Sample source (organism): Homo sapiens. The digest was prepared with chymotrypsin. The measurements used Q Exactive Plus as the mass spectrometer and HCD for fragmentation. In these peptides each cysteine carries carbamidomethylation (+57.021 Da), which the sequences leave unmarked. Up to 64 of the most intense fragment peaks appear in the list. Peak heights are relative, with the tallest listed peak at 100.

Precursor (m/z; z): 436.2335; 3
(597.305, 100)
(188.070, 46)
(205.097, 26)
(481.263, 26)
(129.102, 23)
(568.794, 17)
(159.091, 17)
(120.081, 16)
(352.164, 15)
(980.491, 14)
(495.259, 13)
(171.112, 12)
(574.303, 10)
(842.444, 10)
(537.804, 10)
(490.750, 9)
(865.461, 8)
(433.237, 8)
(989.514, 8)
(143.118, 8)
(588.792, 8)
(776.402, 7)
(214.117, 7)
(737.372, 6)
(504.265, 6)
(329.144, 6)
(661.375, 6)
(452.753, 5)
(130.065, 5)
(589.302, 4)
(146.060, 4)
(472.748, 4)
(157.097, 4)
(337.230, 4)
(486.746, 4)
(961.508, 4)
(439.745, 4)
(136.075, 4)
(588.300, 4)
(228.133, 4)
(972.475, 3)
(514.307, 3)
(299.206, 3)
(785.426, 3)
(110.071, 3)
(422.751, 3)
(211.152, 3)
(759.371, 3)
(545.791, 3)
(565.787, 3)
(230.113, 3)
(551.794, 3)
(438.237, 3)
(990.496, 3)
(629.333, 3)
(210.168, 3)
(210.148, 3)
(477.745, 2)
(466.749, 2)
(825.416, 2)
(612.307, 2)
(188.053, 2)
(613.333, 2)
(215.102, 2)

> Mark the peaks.
| m/z | ion |
|---|---|
| 205.097 | y1 +W |
| 352.164 | y2 +F |
| 737.372 | y5 +RTQ |
| 865.461 | y6 +K |
| 433.237 | y6(2+) |
| 980.491 | y7 +D |
| 490.750 | y7(2+) |
| 568.794 | y9(2+) +GV |
| 597.305 | y10(2+) +G |
| 171.112 | b2 +LG |
| 228.133 | b3 +G |
| 588.300 | y10-H2O(2+) |
| 588.792 | y10-NH3(2+) |
| 143.118 | a2 |
| 129.102 | GV-CO internal |
| 157.097 | GV internal |
| 214.117 | GGV internal |
| 215.102 | VD internal |
| 230.113 | TQ internal |
| 329.144 | GGVD internal |
| 514.307 | KRTQ internal |
| 120.081 | imm. F |
| 159.091 | imm. W |

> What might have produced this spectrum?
{"LGGVDKRTQFW": "99%"}

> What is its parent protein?
ADP/ATP translocase 2 (SLC25A5, P05141), residues 100 to 110.

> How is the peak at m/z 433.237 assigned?
That peak, m/z 433.237, is y6(2+): the last 6 residues (KRTQFW), charge 2+.

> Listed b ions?
b2 and b3.

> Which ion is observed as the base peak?
At m/z 597.305: y10(2+), corresponding to the last 10 residues (GGVDKRTQFW), charge 2+.